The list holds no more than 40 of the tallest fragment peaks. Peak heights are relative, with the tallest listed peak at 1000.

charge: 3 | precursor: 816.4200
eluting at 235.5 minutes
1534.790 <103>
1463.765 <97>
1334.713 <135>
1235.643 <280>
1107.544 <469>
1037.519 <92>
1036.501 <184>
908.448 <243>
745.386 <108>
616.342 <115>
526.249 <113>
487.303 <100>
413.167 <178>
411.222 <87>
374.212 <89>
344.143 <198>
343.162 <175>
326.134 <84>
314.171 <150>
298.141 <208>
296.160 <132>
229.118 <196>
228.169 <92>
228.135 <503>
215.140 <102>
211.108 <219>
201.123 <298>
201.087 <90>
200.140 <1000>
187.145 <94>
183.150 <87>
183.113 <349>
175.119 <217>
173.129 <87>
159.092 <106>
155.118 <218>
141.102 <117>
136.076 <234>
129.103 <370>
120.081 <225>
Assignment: N(deam)LDLDSIIAEVRAQYEEIAQR (60%); NLDLDSIIAEVRAQ(deam)YEEIAQR (25%); NLDLDSIIAEVRAQYEEIAQR as its M+1 isotope (10%); NLDLDSIIAEVR(cit)AQYEEIAQR (5%)
Protein match: Keratin, type II cytoskeletal 4 (KRT4, P19013)
Protein's organism: Homo sapiens
Annotation (top candidate):
175.12: y1
374.21: y3
487.30: y4
616.34: y5
745.39: y6
908.45: y7
1036.50: y8
1107.54: y9
229.12: b2
344.14: b3
1037.52: b18(2+)
211.11: b2-H2O
326.13: b3-H2O
201.12: a2
296.16: int(IAE-H2O)
314.17: int(IAE)
136.08: Y immonium

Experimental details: Sample source (organism): Homo sapiens. Recorded for this sample: material: primary fibroblasts; treatment: interleukin 1-beta; extract: cytoplasmic fraction; method: Q Exactive, data-dependent, label-free. Peptides were produced with trypsin as the protease. Fragmentation mode: HCD.